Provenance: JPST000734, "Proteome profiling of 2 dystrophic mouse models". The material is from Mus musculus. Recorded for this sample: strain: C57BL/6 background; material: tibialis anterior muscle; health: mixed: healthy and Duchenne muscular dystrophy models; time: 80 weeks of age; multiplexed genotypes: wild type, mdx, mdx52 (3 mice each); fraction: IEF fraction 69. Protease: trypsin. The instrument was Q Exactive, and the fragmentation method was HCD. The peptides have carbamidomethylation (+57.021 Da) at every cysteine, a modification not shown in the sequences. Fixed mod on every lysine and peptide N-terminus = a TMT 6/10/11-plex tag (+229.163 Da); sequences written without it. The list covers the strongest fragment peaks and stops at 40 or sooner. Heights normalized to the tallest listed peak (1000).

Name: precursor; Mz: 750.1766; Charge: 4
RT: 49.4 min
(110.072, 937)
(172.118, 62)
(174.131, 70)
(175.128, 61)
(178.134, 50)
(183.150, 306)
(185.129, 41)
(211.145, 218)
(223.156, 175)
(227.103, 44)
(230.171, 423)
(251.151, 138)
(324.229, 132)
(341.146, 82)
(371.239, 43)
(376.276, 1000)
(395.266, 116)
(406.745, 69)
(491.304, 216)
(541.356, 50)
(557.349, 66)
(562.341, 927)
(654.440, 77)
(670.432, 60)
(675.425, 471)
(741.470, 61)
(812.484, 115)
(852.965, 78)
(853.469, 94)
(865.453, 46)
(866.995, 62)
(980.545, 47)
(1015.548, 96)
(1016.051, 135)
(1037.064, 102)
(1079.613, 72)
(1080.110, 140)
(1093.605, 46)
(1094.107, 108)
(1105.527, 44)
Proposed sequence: TP(ox)ILAINPIDRPGEPENLHIADK - 0.70
Precursor neutral mass: 2996.677 Da
Fragment assignments: y1+ at 376.276, Imm-H at 110.072, y3+ at 562.341, y4+ at 675.425, intact tag at 230.171, internal PI-CO at 183.150, internal PI at 211.145, y2+ at 491.304, internal LH-CO at 223.156, internal LH at 251.151, y16++ iso1 at 1016.051, y5+ at 812.484, b18++ iso1 at 1094.107, b17++ at 1037.064, y16++ at 1015.548, y13++ iso1 at 853.469, internal PEN at 341.146, y13++ at 852.965, y5++ at 406.745, b3+ at 557.349, b14++ at 866.995, b5+ at 741.470, b4+ at 670.432, b18++ at 1093.605, internal EP at 227.103, internal LA at 185.129